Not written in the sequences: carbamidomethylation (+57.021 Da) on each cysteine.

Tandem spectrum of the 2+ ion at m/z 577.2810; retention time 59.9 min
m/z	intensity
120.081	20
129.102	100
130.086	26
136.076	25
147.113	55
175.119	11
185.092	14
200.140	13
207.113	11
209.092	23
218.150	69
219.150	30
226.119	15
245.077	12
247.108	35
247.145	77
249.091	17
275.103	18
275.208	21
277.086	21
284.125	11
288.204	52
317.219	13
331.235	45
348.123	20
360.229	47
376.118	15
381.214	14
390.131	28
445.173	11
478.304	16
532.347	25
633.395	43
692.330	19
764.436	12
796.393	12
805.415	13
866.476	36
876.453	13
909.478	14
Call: (pyro)-QYDMTSGLKK - 0.99
Elemental formula: C50H80N12O17S | Theoretical neutral mass: 1152.5485 Da | Error: -0.9 ppm | Cleavages seen: 6 of 9 | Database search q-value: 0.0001 | Protein: Pyruvate synthase (nifJ, D5RDA3) | Organism: Fusobacterium nucleatum | Residues the ladder does not order: Q1-Y2, S6-L8
Ion assignments:
  147.113 y1
  275.208 y2
  532.347 y5
  633.395 y6
  764.436 y7
  275.103 b2
  390.131 b3
  129.102 y1-18
  130.086 y1-17
  247.108 a2
  348.123 DMT internal
  136.076 Imm-Y

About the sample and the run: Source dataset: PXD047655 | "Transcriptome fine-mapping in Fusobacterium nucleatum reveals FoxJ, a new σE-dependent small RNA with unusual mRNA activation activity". The material is from Fusobacterium nucleatum subsp. nucleatum ATCC 23726. Sample conditions: strain: ATCC 23726; material: cells; genome: NZ_CP028109.1. For digestion, trypsin was used. Spectra were acquired by HCD fragmentation; the instrument was Orbitrap Fusion.